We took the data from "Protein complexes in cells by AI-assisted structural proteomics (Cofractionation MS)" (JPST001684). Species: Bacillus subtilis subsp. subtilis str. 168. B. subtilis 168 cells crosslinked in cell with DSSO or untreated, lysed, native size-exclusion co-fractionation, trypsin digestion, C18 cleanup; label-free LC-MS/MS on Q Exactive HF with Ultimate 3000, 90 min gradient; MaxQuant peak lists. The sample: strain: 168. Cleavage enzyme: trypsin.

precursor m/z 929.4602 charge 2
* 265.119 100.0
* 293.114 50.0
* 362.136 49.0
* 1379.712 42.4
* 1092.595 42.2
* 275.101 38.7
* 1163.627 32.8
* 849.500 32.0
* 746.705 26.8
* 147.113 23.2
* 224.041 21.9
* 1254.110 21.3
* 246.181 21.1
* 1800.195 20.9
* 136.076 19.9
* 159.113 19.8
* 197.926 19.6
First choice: EYSVDTANEVYDLIVK
P(correct): 90%
PTMs: none
Molecular formula: C83H128N18O30
Share of listed intensity explained: 72%
Backbone bonds with an ion: 6 of 15
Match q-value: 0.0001
Source protein: DNA polymerase III subunit alpha (dnaE, O34623)
Protein positions: 704-719
Protein's organism: Bacillus subtilis
Peak assignments:
265.12  a2
293.11  b2
362.14  b3-H2O
1379.71  y12
1092.60  y9
275.10  b2-H2O
1163.63  y10
147.11  y1
246.18  y2
136.08  Imm-Y